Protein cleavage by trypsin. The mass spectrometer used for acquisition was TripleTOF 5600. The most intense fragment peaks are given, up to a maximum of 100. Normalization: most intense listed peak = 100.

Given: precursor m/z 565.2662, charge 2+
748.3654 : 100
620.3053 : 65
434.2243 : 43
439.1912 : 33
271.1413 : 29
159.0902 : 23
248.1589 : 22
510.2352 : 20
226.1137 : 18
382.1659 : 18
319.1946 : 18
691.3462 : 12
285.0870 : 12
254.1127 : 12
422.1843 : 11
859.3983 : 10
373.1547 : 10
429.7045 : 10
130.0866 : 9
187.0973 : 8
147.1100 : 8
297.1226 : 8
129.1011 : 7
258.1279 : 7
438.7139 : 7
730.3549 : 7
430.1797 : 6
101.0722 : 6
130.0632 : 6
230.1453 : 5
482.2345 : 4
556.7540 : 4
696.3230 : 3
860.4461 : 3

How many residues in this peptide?
Length: 11 residues.

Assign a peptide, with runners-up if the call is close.
(pyro)-QAAQGAWDATK
Chance of being right: 99%
Also possible: -

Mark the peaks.
147.1100 y1; 248.1589 y2; 319.1946 y3; 434.2243 y4; 620.3053 y5; 691.3462 y6; 748.3654 y7; 438.7139 y8^2+; 254.1127 b3; 382.1659 b4; 439.1912 b5; 510.2352 b6; 696.3230 b7; 129.1011 y1-H2O; 130.0866 y1-NH3; 730.3549 y7-H2O; 859.3983 y8-NH3; 429.7045 y8-H2O^2+; 482.2345 a6; 556.7540 p-NH3^2+; 271.1413 internal-AAQ; 101.0722 immonium Q; 159.0902 immonium W

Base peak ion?
m/z 748.3654 is due to y7, that is, the last 7 residues (GAWDATK), charge 1+.

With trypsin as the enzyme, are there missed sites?
The peptide contains none.